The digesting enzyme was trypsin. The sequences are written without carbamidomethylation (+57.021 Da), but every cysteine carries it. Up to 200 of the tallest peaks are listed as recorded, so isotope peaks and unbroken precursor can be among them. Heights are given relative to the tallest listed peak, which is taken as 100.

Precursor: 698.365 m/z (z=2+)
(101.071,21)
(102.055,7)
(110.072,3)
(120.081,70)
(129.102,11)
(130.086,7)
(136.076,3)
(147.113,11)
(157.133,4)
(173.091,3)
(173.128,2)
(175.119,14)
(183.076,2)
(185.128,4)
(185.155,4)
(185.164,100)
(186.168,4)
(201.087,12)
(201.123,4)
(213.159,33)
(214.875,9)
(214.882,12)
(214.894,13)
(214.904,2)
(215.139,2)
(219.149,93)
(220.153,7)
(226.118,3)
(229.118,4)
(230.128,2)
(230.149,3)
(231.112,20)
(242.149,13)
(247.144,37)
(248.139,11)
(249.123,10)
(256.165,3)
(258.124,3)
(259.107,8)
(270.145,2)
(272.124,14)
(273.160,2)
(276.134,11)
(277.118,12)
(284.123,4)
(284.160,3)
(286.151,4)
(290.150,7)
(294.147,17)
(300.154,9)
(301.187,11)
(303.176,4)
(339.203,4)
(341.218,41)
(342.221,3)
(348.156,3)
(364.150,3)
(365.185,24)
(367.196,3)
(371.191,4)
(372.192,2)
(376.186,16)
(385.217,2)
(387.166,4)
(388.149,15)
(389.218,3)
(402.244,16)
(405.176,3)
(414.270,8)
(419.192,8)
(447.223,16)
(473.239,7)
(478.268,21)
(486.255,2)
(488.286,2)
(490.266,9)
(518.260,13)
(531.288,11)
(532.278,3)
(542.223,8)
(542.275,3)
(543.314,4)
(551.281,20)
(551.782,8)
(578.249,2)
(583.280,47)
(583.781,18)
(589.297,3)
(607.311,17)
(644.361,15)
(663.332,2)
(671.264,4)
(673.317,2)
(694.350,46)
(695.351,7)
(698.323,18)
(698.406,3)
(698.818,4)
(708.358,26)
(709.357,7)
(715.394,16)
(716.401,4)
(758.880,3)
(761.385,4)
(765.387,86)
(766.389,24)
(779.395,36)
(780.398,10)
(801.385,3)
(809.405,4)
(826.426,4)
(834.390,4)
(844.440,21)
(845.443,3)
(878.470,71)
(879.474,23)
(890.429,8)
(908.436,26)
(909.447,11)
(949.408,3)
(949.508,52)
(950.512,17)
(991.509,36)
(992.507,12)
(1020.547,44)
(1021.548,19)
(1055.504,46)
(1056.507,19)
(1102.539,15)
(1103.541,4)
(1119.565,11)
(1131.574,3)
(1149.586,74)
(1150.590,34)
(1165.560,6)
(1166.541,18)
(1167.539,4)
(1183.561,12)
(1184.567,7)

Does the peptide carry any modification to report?
Modifications to report: none.

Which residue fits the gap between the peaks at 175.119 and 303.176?
The spacing of 128.057 matches glutamine (Q), whose residue mass is 128.059.

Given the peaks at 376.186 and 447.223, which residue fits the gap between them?
The interval measures 71.037 and matches alanine (A), residue mass 71.037.

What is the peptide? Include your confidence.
{"FVEAAIAYEVQR": "firm"}

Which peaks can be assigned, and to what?
219.149 a2, 765.387 y6, 1149.586 y10, 878.470 y7, 120.081 immonium F, 949.508 y8, 694.350 y5, 1020.547 y9, 247.144 b2, 1150.590 y10 13C, 766.389 y6 13C, 879.474 y7 13C, 101.071 immonium Q, 1021.548 y9 13C, 950.512 y8 13C, 376.186 b3, 447.223 b4, 402.244 y3, 175.119 y1, 272.124 internal EAA, 518.260 b5, 201.087 internal EA, 531.288 y4, 490.266 a5, 300.154 internal VEA, 102.055 immonium E, 695.351 y5 13C, 220.153 a2 13C, 201.123 internal VE-CO, 371.191 internal VEAA, 185.128 internal AI, 286.151 y2-NH3, 157.133 internal AI-CO, 229.118 internal VE, 303.176 y2, 136.076 immonium Y, 256.165 internal AAI, 1131.574 y10-H2O, 173.091 internal EA-CO, 364.150 internal AYE, 372.192 internal VEAA 13C, 385.217 y3-NH3, 183.076 internal EA-H2O

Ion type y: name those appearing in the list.
y1, y2, y3, y4, y5, y6, y7, y8, y9 and y10.